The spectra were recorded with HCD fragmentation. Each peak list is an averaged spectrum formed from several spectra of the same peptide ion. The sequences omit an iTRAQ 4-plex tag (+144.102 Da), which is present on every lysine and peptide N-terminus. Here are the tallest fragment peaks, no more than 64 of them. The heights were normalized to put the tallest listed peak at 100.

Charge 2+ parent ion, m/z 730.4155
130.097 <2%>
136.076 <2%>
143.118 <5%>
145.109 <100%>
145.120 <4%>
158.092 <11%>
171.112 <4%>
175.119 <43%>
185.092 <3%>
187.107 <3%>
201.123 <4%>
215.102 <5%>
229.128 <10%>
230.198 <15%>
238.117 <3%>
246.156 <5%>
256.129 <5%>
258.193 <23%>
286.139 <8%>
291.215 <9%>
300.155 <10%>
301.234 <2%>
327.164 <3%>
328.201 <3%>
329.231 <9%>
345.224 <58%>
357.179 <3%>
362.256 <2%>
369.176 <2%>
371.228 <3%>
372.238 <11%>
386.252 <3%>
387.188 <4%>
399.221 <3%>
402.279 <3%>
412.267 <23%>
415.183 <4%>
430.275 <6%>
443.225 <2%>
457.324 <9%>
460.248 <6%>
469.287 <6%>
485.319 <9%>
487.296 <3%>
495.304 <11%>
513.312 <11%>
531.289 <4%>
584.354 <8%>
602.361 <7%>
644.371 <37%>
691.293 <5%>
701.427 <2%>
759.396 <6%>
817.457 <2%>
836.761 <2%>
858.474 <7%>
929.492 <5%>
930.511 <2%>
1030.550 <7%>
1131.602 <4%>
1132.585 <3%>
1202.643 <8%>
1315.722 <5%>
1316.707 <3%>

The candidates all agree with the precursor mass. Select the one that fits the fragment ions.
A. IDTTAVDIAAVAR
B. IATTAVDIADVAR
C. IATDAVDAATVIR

B

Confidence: 99%
Annotation: y_1 = 175.119 | y_2 = 246.156 | y_3 = 345.224 | y_4 = 460.248 | y_5 = 531.289 | y_6 = 644.371 | y_7 = 759.396 | y_8 = 858.474 | y_9 = 929.492 | y_10 = 1030.550 | y_11 = 1131.602 | y_12 = 1202.643 | b_1 = 258.193 | b_2 = 329.231 | b_3 = 430.275 | b_5 = 602.361 | b_6 = 701.427 | y_1-NH3 = 158.092 | y_2-NH3 = 229.128 | y_3-NH3 = 328.201 | y_4-NH3 = 443.225 | b_3-H2O = 412.267 | b_4-H2O = 513.312 | b_5-H2O = 584.354 | a_1 = 230.198 | a_2 = 301.234 | a_3 = 402.279 | int(AV-CO) = 143.118 | int(AV) = 171.112 | int(VD-CO) = 187.107 | int(VD) = 215.102 | int(AVD) = 286.139 | int(DIA) = 300.155 | int(ADVA) = 357.179 | int(TAVD) = 387.188 | int(AVDI) = 399.221 | int(DIAD) = 415.183 | cleaved tag = 145.109 | y_9 M+1 = 930.511